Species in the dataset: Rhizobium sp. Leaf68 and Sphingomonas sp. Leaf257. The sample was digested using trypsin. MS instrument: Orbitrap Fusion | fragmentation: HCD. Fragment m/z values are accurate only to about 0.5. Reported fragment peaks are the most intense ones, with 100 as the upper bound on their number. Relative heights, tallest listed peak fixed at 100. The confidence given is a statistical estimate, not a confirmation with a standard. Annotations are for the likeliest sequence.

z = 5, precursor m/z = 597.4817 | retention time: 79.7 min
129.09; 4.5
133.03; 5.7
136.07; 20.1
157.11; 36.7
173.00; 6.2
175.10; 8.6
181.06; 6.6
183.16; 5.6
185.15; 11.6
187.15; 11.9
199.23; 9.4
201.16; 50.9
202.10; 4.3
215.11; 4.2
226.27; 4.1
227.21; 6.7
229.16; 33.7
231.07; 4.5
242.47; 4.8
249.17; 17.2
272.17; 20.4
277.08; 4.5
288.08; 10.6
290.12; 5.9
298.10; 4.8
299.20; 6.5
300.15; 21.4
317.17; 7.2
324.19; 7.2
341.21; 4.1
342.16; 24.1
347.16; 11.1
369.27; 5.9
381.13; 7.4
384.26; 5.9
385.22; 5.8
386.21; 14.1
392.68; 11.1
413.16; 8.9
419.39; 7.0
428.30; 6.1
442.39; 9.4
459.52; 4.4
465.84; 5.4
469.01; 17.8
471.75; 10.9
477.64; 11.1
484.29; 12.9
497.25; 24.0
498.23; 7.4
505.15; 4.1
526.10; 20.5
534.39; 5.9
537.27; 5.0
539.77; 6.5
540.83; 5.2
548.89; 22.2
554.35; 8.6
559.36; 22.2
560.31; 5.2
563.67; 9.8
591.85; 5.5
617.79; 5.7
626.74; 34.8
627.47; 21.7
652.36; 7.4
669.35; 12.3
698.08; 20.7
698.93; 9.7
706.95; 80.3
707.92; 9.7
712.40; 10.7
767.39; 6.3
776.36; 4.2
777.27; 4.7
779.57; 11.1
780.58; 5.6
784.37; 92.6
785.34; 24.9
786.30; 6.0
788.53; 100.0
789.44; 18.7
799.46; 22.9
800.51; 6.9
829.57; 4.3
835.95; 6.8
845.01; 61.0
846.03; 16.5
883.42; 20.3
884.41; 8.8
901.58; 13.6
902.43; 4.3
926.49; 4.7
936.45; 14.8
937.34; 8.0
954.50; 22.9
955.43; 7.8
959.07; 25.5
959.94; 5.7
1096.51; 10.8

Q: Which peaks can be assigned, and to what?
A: y_1 175.10; y_3 347.16; y_4 484.29; y_5^2 299.20; y_6 712.40; y_7 799.46; y_8 936.45; y_9 1096.51; y_9^2 548.89; y_11^2 626.74; y_12^2 706.95; y_13^2 788.53; y_14^2 845.01; y_14^3 563.67; y_15^2 901.58; y_16^2 959.07; b_2 272.17; b_3 369.27; b_3^2 185.15; b_4 497.25; b_4^2 249.17; b_5 554.35; b_6 669.35; b_7 784.37; b_7^2 392.68; b_8 883.42; b_8^2 442.39; b_9 954.50; b_11^2 591.85; y_1-H2O 157.11; y_2-NH3 229.16; b_5-NH3 537.27; b_6-NH3 652.36; a_1 129.09; a_3 341.21; a_9 926.49; immonium Y 136.07; b_4 iso1 498.23; b_7 iso1 785.34; y_7 iso1 800.51; b_8 iso1 884.41; y_8 iso1 937.34; b_9 iso1 955.43

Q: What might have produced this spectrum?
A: RDPQGDDVAIDILYC[+57.0215]GVC[+57.0215]HSDLHTAR (prob. 0.99)

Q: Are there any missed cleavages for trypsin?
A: 1: after R1.

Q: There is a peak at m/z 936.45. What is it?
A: You are looking at y_8 at m/z 936.45, which corresponds to the last 8 residues (HSDLHTAR), charge 1+.

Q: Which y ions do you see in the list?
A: y1, y3, y4, y5, y6, y7, y8, y9, y11, y12, y13, y14, y15 and y16.